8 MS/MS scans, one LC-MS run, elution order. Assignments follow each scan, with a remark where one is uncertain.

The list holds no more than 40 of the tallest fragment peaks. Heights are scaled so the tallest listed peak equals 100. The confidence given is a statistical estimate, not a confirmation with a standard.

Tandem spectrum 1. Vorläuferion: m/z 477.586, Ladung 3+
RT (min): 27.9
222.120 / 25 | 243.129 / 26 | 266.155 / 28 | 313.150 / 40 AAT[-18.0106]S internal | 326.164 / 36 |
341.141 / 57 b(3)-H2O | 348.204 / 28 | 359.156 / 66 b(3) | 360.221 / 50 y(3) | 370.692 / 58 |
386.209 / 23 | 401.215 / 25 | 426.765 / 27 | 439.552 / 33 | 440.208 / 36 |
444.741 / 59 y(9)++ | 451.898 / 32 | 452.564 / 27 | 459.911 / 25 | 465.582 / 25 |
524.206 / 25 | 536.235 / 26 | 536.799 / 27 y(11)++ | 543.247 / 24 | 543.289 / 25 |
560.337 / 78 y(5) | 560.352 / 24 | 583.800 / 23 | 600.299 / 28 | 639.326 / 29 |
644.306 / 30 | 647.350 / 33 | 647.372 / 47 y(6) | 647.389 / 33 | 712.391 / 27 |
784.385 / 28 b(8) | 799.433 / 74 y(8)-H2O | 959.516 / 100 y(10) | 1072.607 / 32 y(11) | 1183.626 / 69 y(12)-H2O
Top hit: TQEIAAT[-18.0106]SSTVNVK, 25%; alternatively TQEIAATS[-18.0106]STVNVK, 15%; alternatively something unlisted, 60%
Observed mass: 1429.736 Da

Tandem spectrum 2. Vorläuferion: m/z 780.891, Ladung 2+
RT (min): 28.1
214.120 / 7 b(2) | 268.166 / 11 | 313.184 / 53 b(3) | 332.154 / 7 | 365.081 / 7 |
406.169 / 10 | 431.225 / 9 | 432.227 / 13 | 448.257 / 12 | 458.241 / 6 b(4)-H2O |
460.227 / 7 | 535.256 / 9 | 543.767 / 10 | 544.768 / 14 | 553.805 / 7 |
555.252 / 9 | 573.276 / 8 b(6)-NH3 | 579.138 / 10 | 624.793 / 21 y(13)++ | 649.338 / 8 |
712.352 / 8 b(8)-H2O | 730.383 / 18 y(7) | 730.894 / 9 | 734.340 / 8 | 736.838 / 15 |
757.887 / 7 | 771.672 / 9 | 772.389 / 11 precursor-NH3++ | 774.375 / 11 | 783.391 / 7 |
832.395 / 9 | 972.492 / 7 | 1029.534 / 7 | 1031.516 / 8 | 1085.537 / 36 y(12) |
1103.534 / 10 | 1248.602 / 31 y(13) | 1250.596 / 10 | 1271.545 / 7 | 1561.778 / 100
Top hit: VNVYGGGT[-18.0106]TGQAEAVR, 25%; alternatively VNVYGGGTT[-18.0106]GQAEAVR, 15%; alternatively something unlisted, 60%
Observed mass: 1559.767 Da

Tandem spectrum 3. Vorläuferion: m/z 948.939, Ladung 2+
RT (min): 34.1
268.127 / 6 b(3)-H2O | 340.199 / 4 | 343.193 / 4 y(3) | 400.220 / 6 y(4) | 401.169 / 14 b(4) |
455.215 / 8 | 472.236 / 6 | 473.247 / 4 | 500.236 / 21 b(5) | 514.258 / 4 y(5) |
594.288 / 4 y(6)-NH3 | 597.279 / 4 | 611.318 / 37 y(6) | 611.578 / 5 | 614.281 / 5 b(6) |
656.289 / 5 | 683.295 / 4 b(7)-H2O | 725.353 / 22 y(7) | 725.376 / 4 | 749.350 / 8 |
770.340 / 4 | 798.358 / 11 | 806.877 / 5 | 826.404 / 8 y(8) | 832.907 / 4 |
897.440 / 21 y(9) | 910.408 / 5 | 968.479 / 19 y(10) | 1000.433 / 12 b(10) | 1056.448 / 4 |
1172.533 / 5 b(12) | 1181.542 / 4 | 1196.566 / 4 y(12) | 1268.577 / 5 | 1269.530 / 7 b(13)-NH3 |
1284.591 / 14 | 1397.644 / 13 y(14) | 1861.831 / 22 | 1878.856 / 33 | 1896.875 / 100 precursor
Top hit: DGLDVNSNNAATNPNGVN[-17.0265]K, 70%; alternatively something unlisted, 30%
Observed mass: 1895.863 Da

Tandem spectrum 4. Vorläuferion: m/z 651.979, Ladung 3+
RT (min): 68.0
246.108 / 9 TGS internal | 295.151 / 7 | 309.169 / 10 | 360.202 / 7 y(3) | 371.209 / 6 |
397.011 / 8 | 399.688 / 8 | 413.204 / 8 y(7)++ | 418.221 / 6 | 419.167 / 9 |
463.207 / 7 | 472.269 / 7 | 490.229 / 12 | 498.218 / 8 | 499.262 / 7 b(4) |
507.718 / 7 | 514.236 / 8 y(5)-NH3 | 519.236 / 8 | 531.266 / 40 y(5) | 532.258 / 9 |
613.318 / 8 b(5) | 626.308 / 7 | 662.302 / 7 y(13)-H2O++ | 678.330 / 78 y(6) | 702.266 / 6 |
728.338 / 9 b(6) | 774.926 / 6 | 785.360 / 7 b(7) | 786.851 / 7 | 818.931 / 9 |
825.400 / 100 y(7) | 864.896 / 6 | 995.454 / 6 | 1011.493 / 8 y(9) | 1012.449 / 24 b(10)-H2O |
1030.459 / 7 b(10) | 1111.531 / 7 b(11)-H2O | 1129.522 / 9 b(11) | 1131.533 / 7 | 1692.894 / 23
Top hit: IQAWNN[+0.9840]GTGSVFFNGANR, 90%; alternatively IQAWN[+0.9840]NGTGSVFFNGANR, 5%
Chemical formula: C86H124N26O27 | Protein: TonB-dependent Receptor Plug Domain (SAMN05444388_10978, A0A1M5S0F2) | Observed mass: 1952.915 Da

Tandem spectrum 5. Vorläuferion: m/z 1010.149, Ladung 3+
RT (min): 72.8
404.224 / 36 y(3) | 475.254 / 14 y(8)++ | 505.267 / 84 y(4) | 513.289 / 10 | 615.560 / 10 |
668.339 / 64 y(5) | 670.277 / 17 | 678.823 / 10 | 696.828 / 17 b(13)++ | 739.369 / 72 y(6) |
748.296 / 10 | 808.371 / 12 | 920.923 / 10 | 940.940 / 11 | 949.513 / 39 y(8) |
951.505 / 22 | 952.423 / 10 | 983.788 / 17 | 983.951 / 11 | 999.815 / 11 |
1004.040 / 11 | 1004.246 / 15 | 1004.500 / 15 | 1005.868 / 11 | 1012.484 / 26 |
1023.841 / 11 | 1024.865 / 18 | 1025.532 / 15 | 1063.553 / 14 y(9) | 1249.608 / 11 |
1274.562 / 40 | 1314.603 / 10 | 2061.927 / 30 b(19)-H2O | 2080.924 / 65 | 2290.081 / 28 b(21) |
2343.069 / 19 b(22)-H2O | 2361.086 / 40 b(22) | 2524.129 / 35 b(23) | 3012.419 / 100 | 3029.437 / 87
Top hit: DAN[+0.9840]GHYYGISTIVTQENTNPLAYTQTR, 65%; alternatively DANGHYYGISTIVTQ[+0.9840]ENTNPLAYTQTR, 10%; alternatively DANGHYYGISTIVTQEN[+0.9840]TNPLAYTQTR, 5%; alternatively DANGHYYGISTIVTQENTNPLAYTQTR at M+1, 5%; alternatively something unlisted, 15%
Protein: TonB-linked outer membrane protein, SusC/RagA family (SAMN05444388_101374, A0A1M5GE35) | Observed mass: 3027.425 Da

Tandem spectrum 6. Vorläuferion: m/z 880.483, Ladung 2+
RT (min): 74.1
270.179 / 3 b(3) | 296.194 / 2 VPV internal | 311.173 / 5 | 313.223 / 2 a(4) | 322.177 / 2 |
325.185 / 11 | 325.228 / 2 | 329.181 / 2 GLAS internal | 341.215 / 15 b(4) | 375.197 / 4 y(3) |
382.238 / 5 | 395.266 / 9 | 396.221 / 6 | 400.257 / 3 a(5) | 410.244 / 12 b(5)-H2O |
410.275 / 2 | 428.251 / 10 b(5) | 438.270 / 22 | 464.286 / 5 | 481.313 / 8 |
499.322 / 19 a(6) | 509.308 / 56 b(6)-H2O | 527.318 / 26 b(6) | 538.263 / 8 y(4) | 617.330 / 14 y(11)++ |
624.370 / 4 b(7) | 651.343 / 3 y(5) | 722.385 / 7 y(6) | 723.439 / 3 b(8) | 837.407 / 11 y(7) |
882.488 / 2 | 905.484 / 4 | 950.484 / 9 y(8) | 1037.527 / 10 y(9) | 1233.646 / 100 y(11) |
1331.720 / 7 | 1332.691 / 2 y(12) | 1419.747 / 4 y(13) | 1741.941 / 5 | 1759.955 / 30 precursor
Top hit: VGLASVPVSLN[+0.9840]AIYAER, 99%
Chemical formula: C79H130N20O25 | Protein: Starch-binding associating with outer membrane (SAMN05444388_101373, A0A1M5GES7) | Observed mass: 1758.951 Da

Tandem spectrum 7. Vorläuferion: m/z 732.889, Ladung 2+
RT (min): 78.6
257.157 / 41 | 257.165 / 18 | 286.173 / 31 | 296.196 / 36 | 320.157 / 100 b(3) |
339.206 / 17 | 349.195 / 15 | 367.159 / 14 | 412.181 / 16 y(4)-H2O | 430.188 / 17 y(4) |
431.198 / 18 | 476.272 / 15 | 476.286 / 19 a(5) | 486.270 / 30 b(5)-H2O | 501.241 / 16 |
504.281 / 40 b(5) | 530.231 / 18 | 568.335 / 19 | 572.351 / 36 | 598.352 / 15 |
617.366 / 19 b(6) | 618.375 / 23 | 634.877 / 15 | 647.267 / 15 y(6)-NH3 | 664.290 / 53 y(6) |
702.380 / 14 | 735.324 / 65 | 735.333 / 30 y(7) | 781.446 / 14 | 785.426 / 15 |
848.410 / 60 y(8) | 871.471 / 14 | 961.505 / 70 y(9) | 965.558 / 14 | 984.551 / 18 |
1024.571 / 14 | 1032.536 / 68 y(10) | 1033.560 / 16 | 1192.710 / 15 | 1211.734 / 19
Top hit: TAFIALLAYAD[-18.0106]GEK, 40%; alternatively TAFIALLAYADGE[-18.0106]K, 40%; alternatively something unlisted, 20%
Protein: Large ribosomal subunit protein uL2 (rplB, A5FMZ7) | Observed mass: 1463.763 Da

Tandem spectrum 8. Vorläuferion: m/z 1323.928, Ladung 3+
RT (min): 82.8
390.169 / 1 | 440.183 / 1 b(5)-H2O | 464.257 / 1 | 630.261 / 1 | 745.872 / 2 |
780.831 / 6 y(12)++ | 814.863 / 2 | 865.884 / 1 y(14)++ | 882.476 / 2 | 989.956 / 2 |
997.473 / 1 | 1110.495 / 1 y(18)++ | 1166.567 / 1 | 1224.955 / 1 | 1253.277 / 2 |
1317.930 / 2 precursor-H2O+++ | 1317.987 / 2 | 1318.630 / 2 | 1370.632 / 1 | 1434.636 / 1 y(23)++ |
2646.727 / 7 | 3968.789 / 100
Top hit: EGAAETMAVLEEYN[+0.9840]QINDLFGLPEYYEDQDKMDK, 35%; alternatively EGAAETMAVLEEYNQINDLFGLPEYYEDQDKMDK at M+1, 10%; alternatively EGAAETMAVLEEYNQ[+0.9840]INDLFGLPEYYEDQDKMDK, 10%; alternatively something unlisted, 45%
Observed mass: 3968.762 Da

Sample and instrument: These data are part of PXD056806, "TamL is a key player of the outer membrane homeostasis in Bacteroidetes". The sample analysed here came from Flavobacterium johnsoniae. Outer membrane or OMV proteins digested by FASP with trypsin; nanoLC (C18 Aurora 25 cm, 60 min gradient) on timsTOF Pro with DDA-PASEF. Sample details: medium: CYE medium. The peptides result from digestion with trypsin. The instrument was timsTOF Pro.